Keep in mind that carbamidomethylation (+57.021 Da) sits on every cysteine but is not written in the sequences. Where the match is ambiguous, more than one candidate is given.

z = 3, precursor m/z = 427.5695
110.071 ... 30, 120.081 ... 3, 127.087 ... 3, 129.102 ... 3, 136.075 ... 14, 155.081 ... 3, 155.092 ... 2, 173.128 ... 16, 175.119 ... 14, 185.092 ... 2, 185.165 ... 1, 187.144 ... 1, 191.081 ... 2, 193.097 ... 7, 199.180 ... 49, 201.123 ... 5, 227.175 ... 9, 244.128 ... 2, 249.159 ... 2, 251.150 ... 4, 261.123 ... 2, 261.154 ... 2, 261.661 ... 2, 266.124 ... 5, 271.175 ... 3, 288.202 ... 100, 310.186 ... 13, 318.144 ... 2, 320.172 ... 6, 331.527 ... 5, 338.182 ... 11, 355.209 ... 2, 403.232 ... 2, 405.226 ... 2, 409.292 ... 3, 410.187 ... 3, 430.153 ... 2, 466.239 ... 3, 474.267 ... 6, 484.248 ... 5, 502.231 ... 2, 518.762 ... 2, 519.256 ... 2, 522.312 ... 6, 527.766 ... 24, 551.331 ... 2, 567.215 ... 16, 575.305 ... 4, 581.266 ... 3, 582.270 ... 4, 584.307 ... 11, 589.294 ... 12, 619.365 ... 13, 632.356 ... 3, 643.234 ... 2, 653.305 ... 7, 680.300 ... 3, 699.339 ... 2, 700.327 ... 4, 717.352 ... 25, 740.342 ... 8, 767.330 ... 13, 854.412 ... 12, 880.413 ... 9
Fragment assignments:
  175.119 y1 +R
  288.202 y2 +I
  403.232 y3 +D
  474.267 y4 +A
  589.294 y5 +D
  717.352 y6 +Q
  854.412 y7 +H
  484.248 y8^2+ +L
  527.766 y9^2+ +S
  584.307 y10^2+ +L
  227.175 b2 +LL
  271.175 y2-NH3
  699.339 y6-H2O
  700.327 y6-NH3
  518.762 y9-H2O^2+
  519.256 y9-NH3^2+
  575.305 y10-H2O^2+
  199.180 a2
  173.128 LS-CO internal
  201.123 LS internal
  251.150 LH internal
  266.124 HQ internal
  320.172 SLH-H2O internal
  338.182 SLH internal
  430.153 QDAD internal
  466.239 SLHQ internal
  110.071 immonium H
Peptide call: LLSLHQDADIR
Estimated confidence: high, 99%
Precursor mass error: -1.4 ppm | Explained intensity: 68% | Bond coverage: 10 of 10 | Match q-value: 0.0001 | Observed mass: 1279.687 Da | Residues whose order the peaks leave open: none

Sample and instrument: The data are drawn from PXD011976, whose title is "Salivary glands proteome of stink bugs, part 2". The sample was taken from Nezara viridula. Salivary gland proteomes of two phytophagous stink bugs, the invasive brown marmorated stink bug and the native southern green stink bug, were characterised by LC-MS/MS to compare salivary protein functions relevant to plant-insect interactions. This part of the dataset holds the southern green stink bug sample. Recorded for this sample: material: salivary glands; sex and stage: mature female; extract: soluble protein extract, trypsin digest. Enzymatic digestion was performed using trypsin. Instrument of acquisition: Q Exactive Plus.